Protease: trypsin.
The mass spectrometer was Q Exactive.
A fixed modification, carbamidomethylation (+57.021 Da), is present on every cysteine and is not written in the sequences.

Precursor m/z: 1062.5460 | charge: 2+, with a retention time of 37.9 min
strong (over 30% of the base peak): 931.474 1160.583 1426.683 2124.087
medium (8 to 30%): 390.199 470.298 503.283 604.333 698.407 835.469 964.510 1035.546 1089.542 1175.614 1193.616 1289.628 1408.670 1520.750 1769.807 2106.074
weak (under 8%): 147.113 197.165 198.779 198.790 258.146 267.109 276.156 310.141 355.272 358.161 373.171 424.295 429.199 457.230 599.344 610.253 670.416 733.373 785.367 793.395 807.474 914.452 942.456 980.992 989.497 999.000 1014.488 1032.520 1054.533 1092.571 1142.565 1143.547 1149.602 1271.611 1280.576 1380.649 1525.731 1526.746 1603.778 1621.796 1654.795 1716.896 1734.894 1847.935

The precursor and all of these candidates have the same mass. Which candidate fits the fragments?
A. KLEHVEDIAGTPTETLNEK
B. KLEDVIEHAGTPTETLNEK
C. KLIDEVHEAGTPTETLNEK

C: KLIDEVHEAGTPTETLNEK. Looking at matched b and y ions, we get 18 for A, 20 for B and 27 for C.

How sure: 99%
Peaks accounted for:
| m/z | ion |
|---|---|
| 147.113 | y1 |
| 258.146 | y2-H2O |
| 267.109 | HE internal |
| 276.156 | y2 |
| 355.272 | b3 |
| 358.161 | IDE internal |
| 373.171 | y3-NH3 |
| 390.199 | y3 |
| 429.199 | TPTE internal |
| 457.230 | IDEV internal |
| 470.298 | b4 |
| 503.283 | y4 |
| 599.344 | b5 |
| 604.333 | y5 |
| 670.416 | a6 |
| 698.407 | b6 |
| 733.373 | y6 |
| 807.474 | a7 |
| 835.469 | b7 |
| 914.452 | y8-NH3 |
| 931.474 | y8 |
| 964.510 | b8 |
| 980.992 | b18-NH3++ |
| 989.497 | b18++ |
| 1032.520 | y9 |
| 1035.546 | b9 |
| 1089.542 | y10 |
| 1092.571 | b10 |
| 1142.565 | y11-H2O |
| 1143.547 | y11-NH3 |
| 1160.583 | y11 |
| 1175.614 | b11-H2O |
| 1193.616 | b11 |
| 1271.611 | y12-H2O |
| 1289.628 | y12 |
| 1408.670 | y13-H2O |
| 1426.683 | y13 |
| 1520.750 | b14 |
| 1621.796 | b15 |
| 1654.795 | y15 |
| 1716.896 | b16-H2O |
| 1734.894 | b16 |
| 1769.807 | y16 |
| 2124.087 | precursor |